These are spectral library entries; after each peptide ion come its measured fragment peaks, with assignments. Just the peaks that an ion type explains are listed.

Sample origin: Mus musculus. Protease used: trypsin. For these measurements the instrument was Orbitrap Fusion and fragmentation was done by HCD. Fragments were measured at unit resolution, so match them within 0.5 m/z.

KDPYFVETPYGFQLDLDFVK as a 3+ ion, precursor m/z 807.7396
129.11|599 <y1-H2O>
136.03|499 <immonium Y>
147.11|371 <y1>
244.11|296 <b2>
393.24|293 <y3>
480.41|246 <y8-H2O++>
621.41|422 <y5>
651.33|399 <b5>
721.69|999 <y12++>
736.44|617 <y6>
750.41|388 <b6>
772.33|294 <y13++>
849.44|921 <y7>
850.43|470 <y7 13C>
879.32|412 <b7>
977.53|359 <y8>
980.48|628 <b8>
981.43|370 <b8 13C>
1124.62|302 <y9>
1181.68|599 <y10>
1182.65|394 <y10 13C>
Conf.: confident

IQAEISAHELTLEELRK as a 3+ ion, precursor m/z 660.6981
129.16|150 <y1-H2O>
225.12|81 <b2-NH3>
242.16|238 <b2>
416.26|77 <y3>
617.35|204 <y16-H2O+++ or y16-NH3+++>
770.17|147 <y13++>
825.60|87 <y14-H2O++>
834.67|162 <y14++>
870.18|999 <y15++>
888.53|101 <y7>
934.25|154 <y16++>
1001.52|137 <y8>
1002.50|74 <y8 13C>
1130.65|95 <y9>
1131.72|59 <y9 13C>
Conf.: confident

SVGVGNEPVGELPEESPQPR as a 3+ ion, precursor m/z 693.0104
159.12|150 <a2>
187.14|157 <b2>
226.22|84 <b3-H2O>
244.14|89 <b3>
272.23|83 <y2>
383.24|97 <y3-NH3 or b5-NH3>
470.44|859 <y8++>
497.33|228 <y4>
584.38|999 <y5>
585.36|351 <y5 13C>
713.37|313 <y6>
714.38|106 <y6 13C>
842.44|190 <y7>
843.51|110 <y7 13C>
939.49|946 <y8>
940.49|522 <y8 13C>
1007.54|76 <b11-H2O>
1025.53|282 <b11>
1026.59|179 <b11 13C>
Conf.: confident